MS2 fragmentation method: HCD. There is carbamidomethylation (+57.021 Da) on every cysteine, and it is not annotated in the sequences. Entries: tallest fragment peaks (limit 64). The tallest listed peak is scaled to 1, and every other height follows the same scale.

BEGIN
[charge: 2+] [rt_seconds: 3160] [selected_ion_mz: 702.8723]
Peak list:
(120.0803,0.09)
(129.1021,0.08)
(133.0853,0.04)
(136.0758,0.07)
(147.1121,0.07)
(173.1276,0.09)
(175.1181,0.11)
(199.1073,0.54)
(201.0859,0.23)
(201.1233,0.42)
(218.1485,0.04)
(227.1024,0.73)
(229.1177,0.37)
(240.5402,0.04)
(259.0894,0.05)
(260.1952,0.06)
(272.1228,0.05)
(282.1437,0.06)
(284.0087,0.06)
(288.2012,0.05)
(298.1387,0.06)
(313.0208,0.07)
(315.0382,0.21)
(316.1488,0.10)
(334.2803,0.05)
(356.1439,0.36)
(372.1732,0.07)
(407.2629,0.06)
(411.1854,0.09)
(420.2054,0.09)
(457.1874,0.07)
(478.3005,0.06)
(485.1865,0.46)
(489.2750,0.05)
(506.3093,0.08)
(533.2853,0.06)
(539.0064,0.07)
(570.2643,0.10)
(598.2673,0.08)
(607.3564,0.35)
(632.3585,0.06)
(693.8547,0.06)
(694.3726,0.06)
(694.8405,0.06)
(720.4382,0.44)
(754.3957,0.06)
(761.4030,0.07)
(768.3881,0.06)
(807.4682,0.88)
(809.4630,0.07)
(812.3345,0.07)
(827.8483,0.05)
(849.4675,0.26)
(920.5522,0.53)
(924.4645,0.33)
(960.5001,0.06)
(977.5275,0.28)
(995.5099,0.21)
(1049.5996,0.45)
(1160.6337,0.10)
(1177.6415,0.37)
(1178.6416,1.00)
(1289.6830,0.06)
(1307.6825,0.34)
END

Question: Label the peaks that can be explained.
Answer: [(120.08, "immonium F"), (173.13, "int LS-CO"), (175.12, "y1"), (199.11, "a2"), (201.12, "int LS"), (227.10, "b2"), (259.09, "int EE"), (288.20, "y2"), (356.14, "b3"), (372.17, "int EEL"), (485.19, "b4"), (489.28, "y4-NH3"), (506.31, "y4"), (598.27, "b5"), (607.36, "y5"), (693.85, "parent-H2O++"), (720.44, "y6"), (807.47, "y7"), (920.55, "y8"), (1049.60, "y9"), (1160.63, "y10-H2O"), (1178.64, "y10"), (1289.68, "y11-H2O"), (1307.68, "y11")]

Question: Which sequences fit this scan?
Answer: PEEELSLTFALR (prob. 0.99)

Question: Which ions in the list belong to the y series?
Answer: y1, y2, y4, y5, y6, y7, y8, y9, y10 and y11.